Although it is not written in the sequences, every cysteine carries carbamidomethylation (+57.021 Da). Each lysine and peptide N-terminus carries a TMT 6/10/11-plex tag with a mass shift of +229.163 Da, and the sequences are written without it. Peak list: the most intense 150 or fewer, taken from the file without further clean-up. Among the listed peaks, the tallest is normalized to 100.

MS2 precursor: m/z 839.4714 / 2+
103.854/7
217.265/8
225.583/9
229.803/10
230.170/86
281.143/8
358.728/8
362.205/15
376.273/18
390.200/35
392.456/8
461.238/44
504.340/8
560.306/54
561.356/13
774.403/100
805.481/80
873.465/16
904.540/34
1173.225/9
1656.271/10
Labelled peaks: b5 774.403, whole tag 230.170, y6 805.481, b3 560.306, b2 461.238, b1 390.200, y7 904.540, y1 376.273, b6 873.465, a1 362.205, y4 561.356, y3 504.340
Shortlist:
  CAVVDVPFGGAK [99%]
PTMs: only the fixed ones; Molecular formula: C70[13C]8H126N16[15N]2O20S; Precursor mass error: -2.6 ppm; Intensity explained: 87%

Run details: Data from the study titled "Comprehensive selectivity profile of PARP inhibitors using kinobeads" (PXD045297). Sample: Homo sapiens. Sample details: material: lysate mix of HEK293, K-562, HepG2 cells and placenta; method: kinobeads pull-down, TMT labelled. Protease for the digest: trypsin.